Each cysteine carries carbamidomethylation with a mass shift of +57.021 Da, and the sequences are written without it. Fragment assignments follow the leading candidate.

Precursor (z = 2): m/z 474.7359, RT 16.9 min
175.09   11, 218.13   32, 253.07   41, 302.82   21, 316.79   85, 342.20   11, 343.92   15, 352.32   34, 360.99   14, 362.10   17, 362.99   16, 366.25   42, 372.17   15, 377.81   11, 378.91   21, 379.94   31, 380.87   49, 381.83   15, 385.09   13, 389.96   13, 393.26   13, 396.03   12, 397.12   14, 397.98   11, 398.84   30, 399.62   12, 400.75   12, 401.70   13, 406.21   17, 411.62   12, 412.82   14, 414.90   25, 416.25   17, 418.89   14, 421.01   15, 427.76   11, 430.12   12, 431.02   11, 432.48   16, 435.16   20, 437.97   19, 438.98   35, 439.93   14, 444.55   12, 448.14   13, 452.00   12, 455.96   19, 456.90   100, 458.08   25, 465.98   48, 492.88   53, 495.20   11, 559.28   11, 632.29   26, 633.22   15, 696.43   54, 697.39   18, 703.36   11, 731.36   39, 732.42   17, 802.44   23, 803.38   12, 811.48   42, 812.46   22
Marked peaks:
ion	m/z
y2 +AK	218.13
y5 +NQV	559.28
y6 +H	696.43
y7 +D	811.48
y7^2+	406.21
b2 +HD	253.07
b5 +HNQ	632.29
b5^2+	316.79
b6 +V	731.36
b6^2+	366.25
b7 +A	802.44
b3-H2O	372.17
a3	362.10
precursor-H2O^2+	465.98
y6 isotope	697.39
b6 isotope	732.42
b7 isotope	803.38
y7 isotope	812.46
Assignment: HDHNQVAK (very strong)
Elemental formula: C39H61N15O13; Precursor mass error: -0.1 ppm; Matched intensity: 38%; Cleavages seen: 6 of 7; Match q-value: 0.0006; Neutral mass: 947.457 Da

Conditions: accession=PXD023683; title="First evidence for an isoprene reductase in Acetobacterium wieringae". Experimental condition: organism: enrichment culture (Acetobacterium wieringae and Comamonas sp.); material: cells; medium: H2/bicarbonate minimal medium; treatment: isoprene; time: 10 days. The digesting enzyme was trypsin. Note that the data were acquired on Orbitrap Fusion Lumos with HCD fragmentation. MS2 resolution: low (0.5 m/z tolerance).